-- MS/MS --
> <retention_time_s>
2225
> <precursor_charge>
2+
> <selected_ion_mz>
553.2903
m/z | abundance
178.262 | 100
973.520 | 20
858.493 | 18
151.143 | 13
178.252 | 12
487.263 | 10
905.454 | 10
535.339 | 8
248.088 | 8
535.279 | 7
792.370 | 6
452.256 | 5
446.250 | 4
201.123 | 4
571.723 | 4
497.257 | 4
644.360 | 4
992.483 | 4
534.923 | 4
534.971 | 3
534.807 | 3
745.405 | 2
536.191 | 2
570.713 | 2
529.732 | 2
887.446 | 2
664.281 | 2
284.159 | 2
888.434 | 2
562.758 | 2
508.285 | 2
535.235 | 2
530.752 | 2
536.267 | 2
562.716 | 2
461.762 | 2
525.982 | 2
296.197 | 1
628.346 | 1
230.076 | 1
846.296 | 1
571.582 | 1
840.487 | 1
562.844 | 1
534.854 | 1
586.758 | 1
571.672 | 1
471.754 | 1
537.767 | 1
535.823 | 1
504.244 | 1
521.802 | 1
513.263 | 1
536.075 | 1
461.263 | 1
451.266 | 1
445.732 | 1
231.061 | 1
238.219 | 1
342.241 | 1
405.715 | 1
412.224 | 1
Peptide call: ISLKDSTLDN
Estimated confidence: 0.99
Modifications: none
Molecular formula: C46H80N12O19
Calculated mass: 1104.5663 Da
Protein's organism: Homo sapiens
Observed mass: 1104.566 Da
Identified fragments: 973.52 = b9; 858.49 = b8; 487.26 = b9^2+; 905.45 = y8; 248.09 = y2; 792.37 = y7; 201.12 = b2; 644.36 = b6; 992.48 = y9; 745.41 = b7; 887.45 = y8-18; 664.28 = y6; 888.43 = y8-17; 296.20 = b3-18; 230.08 = y2-18; 840.49 = b8-18; 231.06 = y2-17

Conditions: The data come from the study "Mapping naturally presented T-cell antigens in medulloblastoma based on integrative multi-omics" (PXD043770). This sample is of Homo sapiens origin. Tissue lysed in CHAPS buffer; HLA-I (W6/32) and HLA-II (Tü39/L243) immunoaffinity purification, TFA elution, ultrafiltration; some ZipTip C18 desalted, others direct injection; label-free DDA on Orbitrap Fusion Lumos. The sample: material: brain tumor tissue; clinical group: medulloblastoma; extract: HLA class I immunoprecipitation (W6/32). These are peptides measured without any protease digest. MS instrument: Orbitrap Fusion Lumos | fragmentation: CID.